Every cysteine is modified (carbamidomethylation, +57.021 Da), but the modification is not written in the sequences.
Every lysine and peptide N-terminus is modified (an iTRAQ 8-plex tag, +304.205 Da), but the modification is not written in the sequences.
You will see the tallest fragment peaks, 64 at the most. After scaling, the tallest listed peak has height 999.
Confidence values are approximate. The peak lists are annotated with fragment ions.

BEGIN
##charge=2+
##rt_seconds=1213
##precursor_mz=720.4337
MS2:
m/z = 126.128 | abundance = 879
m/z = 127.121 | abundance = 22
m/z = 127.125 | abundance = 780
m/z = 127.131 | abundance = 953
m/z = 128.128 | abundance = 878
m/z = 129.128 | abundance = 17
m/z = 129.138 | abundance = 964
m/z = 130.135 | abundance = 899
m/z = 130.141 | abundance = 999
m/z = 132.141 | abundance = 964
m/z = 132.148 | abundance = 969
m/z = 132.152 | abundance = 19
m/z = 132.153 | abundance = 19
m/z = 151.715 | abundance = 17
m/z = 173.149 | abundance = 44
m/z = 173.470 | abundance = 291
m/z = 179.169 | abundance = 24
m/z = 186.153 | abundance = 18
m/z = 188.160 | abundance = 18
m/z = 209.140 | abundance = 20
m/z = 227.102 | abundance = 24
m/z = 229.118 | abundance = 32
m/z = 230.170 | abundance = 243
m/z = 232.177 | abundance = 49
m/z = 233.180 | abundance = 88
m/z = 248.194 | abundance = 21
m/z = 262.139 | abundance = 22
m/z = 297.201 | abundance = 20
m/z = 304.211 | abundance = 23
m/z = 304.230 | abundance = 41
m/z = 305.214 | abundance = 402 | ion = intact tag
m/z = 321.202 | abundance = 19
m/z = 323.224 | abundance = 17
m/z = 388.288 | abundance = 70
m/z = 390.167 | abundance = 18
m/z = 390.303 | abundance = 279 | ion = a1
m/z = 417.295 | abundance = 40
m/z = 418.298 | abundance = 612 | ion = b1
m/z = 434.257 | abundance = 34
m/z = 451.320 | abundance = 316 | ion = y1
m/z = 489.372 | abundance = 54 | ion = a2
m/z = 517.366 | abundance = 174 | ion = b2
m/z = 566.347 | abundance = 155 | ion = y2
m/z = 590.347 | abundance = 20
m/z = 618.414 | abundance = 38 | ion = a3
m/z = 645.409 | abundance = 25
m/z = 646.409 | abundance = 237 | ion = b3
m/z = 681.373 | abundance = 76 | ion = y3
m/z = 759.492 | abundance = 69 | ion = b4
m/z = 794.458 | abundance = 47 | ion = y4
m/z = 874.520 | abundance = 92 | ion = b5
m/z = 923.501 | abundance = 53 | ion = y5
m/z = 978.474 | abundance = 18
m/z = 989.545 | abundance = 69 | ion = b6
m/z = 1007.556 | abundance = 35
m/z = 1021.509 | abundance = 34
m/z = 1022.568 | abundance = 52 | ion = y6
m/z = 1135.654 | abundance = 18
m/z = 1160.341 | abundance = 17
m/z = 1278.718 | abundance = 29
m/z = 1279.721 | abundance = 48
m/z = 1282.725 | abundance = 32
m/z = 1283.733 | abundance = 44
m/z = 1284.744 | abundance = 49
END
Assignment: LVELDDK (confidence 0.99)
Modified residues: only the fixed ones; Calculated monoisotopic mass: 1438.8493 Da; Precursor mass error: +2.5 ppm; Matched intensity: 22%; Protein match: Heat shock protein homolog SSE1 (SSE1, P32589); Protein positions: 92-98; Organism: Saccharomyces cerevisiae; Precursor neutral mass: 1438.853 Da; Order taken from the database: none

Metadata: The specimen is from Saccharomyces cerevisiae. Proteolytic enzyme: trypsin. The data were collected using HCD fragmentation.